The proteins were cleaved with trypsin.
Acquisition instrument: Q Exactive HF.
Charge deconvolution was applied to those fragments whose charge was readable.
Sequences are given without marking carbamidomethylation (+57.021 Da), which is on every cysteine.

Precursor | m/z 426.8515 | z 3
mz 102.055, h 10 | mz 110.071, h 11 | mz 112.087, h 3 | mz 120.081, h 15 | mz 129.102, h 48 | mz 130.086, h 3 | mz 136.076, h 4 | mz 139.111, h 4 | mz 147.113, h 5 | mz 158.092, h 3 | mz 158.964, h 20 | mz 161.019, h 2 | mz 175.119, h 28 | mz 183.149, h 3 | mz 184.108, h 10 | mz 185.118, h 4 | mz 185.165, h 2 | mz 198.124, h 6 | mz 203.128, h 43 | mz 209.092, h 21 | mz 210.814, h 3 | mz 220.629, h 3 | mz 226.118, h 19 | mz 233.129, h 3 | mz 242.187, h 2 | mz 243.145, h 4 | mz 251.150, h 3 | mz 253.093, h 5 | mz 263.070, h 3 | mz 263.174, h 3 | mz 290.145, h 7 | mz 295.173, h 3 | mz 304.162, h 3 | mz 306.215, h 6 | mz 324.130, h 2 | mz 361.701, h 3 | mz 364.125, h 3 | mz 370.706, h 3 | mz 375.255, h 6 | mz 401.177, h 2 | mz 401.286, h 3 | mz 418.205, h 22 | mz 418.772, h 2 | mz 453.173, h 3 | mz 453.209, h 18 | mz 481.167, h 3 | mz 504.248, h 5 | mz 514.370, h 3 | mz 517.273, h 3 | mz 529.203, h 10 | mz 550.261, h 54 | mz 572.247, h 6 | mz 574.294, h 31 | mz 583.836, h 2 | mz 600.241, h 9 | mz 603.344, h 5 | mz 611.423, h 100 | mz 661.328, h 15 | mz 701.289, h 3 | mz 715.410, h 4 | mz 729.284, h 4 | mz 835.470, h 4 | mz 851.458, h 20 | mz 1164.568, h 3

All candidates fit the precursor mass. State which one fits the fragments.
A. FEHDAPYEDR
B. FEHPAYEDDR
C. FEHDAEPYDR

C = FEHDAEPYDR. Matches (b and y ions) = 4 for A, 2 for B and 7 for C.

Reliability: confident, 99%
Annotation:
  550.26 y4
  175.12 y1
  453.21 y3
  120.08 immonium F
  110.07 immonium H
  102.06 immonium E
  529.20 b4
  600.24 b5
  290.15 y2
  572.25 a5
  136.08 immonium Y
  729.28 b6
  701.29 a6
  453.17 EHDA internal
  112.09 immonium R-NH3
  158.09 y1-NH3
  324.13 HDA internal